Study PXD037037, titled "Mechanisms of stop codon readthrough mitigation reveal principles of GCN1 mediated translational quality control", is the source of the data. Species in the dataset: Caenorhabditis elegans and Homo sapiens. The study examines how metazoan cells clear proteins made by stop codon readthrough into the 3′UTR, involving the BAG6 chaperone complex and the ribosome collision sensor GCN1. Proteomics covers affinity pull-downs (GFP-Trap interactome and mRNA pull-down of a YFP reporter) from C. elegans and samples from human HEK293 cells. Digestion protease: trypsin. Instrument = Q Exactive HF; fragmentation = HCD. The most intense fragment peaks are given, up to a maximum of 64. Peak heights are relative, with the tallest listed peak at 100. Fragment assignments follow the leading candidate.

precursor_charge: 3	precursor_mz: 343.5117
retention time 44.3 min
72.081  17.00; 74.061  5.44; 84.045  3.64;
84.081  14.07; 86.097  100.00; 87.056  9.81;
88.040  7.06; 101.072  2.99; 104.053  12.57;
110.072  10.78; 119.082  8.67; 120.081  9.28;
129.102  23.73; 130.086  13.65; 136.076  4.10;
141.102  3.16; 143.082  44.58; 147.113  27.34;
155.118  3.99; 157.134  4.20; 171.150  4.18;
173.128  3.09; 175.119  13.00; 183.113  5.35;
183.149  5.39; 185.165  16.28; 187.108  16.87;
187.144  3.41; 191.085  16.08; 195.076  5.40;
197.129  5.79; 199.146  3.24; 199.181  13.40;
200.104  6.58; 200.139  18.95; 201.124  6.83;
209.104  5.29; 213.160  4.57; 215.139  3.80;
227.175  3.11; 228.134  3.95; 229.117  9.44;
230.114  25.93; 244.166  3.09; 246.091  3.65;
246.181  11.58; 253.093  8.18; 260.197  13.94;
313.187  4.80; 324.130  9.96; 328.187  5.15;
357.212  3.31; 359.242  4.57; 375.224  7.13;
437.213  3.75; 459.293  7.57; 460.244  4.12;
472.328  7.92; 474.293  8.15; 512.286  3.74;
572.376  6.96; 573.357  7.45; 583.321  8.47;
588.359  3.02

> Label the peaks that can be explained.
147.113 -> y1 +K, 74.061 -> y1(2+), 260.197 -> y2 +L, 375.224 -> y3 +D, 512.286 -> y4 +H, 583.321 -> y5 +A, 129.102 -> y1-H2O, 130.086 -> y1-NH3, 357.212 -> y3-H2O, 191.085 -> a2, 324.130 -> AHD internal, 437.213 -> IAHD internal, 84.081 -> imm. K-NH3, 86.097 -> imm. L/I, 87.056 -> imm. N, 88.040 -> imm. D, 104.053 -> imm. M, 110.072 -> imm. H

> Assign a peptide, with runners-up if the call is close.
SMNIAHDLK
ID confidence: confident
Close rivals: none found